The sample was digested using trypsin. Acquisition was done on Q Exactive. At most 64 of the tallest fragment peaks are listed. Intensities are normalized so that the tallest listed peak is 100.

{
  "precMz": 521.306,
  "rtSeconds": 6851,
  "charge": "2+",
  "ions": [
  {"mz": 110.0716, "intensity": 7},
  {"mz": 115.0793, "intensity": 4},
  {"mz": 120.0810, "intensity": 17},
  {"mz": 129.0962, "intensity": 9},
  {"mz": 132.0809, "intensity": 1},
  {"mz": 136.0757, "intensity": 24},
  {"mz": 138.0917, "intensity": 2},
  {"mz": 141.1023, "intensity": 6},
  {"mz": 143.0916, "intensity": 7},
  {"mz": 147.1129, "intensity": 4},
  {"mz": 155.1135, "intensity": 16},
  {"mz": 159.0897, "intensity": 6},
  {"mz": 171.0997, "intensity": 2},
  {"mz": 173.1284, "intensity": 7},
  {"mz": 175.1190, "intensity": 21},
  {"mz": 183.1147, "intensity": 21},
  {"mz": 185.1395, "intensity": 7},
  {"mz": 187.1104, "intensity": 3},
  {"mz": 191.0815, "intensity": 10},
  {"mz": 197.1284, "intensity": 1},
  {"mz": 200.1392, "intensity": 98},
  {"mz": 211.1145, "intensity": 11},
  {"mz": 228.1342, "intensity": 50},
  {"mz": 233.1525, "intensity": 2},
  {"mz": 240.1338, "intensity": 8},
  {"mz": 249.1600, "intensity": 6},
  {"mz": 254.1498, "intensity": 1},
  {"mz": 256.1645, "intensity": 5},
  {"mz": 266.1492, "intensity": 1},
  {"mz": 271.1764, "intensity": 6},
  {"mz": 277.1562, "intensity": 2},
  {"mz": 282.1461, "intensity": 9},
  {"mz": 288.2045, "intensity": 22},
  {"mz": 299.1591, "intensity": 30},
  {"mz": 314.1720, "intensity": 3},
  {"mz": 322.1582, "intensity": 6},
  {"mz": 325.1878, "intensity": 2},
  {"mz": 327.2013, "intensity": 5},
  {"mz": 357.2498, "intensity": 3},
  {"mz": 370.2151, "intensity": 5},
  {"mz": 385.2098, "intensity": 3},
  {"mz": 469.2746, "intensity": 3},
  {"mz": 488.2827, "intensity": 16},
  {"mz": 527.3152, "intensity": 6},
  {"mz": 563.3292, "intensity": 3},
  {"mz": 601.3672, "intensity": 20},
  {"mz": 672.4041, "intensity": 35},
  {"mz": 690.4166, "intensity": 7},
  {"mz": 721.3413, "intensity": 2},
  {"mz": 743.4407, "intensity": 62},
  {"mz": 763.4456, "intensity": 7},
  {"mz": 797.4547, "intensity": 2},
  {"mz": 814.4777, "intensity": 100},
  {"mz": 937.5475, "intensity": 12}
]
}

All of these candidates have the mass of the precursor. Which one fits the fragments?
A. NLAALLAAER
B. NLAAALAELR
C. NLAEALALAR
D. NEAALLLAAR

The answer is B, NLAAALAELR. The b and y ion matches total 6 for A, 8 for B, 4 for C and 1 for D.

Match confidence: 0.99
Fragment ions: 175.1190: y1+, 200.1392: a2+, 228.1342: b2+, 256.1645: int(LAA), 271.1764: a3+, 282.1461: b3-NH3+, 288.2045: y2+, 314.1720: int(LAE), 327.2013: int(LAAA), 385.2098: int(ALAE), 488.2827: y4+, 601.3672: y5+, 672.4041: y6+, 743.4407: y7+, 797.4547: y8-NH3+, 814.4777: y8+